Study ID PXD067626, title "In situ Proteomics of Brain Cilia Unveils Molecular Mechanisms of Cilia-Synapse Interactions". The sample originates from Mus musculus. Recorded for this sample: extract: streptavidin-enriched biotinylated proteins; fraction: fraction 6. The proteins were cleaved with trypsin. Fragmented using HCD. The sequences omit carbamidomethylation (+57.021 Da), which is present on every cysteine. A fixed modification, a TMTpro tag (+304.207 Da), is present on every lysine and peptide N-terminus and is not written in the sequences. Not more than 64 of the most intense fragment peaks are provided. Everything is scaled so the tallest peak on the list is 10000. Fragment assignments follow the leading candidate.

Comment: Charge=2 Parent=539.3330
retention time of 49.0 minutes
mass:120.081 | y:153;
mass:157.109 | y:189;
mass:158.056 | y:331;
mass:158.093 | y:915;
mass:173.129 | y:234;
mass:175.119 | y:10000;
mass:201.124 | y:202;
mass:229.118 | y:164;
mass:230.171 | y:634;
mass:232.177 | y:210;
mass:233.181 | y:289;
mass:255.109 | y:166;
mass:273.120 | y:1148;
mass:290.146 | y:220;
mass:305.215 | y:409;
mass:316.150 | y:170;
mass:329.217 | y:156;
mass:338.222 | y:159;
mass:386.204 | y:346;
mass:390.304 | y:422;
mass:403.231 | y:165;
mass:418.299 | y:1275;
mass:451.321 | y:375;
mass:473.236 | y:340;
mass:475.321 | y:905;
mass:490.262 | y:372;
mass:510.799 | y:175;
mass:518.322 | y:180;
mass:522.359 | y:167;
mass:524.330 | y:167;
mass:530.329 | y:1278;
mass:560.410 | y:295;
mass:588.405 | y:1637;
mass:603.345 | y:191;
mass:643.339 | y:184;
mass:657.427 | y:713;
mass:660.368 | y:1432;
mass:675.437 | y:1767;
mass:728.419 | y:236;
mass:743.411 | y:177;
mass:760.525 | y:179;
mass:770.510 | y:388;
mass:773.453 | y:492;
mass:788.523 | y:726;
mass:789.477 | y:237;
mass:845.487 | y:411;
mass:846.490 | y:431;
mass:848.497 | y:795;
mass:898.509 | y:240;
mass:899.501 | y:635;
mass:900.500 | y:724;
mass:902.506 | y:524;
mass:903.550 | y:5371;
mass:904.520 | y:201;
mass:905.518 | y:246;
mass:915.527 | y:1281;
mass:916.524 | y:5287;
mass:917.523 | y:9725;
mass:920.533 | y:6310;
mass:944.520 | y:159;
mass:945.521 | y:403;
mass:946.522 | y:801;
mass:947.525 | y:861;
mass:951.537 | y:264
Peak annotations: 175.119: y1+ +R, 290.146: y2+ +D, 403.231: y3+ +L, 490.262: y4+ +S, 603.345: y5+ +I, 660.368: y6+ +G, 418.299: b1+ +L, 475.321: b2+ +G, 588.405: b3+ +I, 675.437: b4+ +S, 788.523: b5+ +L, 903.550: b6+ +D, 157.109: y1-H2O+, 158.093: y1-NH3+, 273.120: y2-NH3+, 386.204: y3-NH3+, 473.236: y4-NH3+, 643.339: y6-NH3+, 657.427: b4-H2O+, 770.510: b5-H2O+, 390.304: a1+, 560.410: a3+, 760.525: a5+, 530.329: parent-H2O++, 173.129: internal IS-CO, 201.124: internal IS, 229.118: internal LD, 316.150: internal SLD, 305.215: intact tag
Top candidate: LGISLDR, secure, 99%
Modified residues: only the fixed ones
Formula: C41[13C]7H85N11[15N]2O14
Error: -0.0 ppm
Matched intensity: 48%
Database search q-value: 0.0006
Protein: NADH dehydrogenase [ubiquinone] iron-sulfur protein 5 (Ndufs5, Q99LY9)
Protein positions: 10-16
Observed mass: 1076.651 Da